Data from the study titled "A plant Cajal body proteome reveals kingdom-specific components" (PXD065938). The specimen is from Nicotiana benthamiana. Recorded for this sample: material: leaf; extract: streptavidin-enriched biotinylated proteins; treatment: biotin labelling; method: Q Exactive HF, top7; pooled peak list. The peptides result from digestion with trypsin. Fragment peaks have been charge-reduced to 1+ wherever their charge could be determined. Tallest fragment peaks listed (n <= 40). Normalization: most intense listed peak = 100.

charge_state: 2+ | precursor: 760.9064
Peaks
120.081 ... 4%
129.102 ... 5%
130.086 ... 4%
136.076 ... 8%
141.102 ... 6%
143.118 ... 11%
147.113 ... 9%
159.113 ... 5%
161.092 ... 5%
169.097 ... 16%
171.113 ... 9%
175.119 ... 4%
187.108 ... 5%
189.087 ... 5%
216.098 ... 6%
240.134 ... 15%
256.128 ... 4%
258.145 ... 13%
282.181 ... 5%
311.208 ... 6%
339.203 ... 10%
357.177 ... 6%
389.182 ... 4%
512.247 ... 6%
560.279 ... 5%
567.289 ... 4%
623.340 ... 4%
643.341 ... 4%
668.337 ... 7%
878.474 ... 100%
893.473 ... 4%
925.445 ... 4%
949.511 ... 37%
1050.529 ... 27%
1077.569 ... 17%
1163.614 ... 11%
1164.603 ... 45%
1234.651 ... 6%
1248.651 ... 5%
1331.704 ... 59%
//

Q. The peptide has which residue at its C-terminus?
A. R, that is, arginine.

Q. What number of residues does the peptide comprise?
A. Residues: 15.

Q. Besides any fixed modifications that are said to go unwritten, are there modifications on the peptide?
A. No, none.

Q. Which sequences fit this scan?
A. GISVSQAPITSTGFR
Confidence: very high, 99%
Alternatives: none

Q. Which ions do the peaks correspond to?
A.
ion	m/z
y8	878.47
y11	1164.60
y9	949.51
y10	1077.57
AP internal	169.10
b3-H2O	240.13
b3	258.15
a2	143.12
b4-H2O	339.20
b2	171.11
y6	668.34
AP-CO internal	141.10
SQ internal	216.10
TS-CO internal	161.09
SV internal	187.11
SV-CO internal	159.11
API internal	282.18
TS internal	189.09
y1	175.12
y5	567.29
immonium F	120.08
b7	643.34

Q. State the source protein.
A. Mitochondrial amidoxime reducing component 2-like (LOC104221347, A0A1U7W0G3, Nicotiana sylvestris), residues 36 to 50 (other genes whose proteins hold it: 2).

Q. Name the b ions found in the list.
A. b2, b3 and b7.

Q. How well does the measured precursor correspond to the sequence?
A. Error in ppm: -0.8 (calculated m/z 760.9070).

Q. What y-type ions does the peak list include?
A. y1, y5, y6, y8, y9, y10 and y11.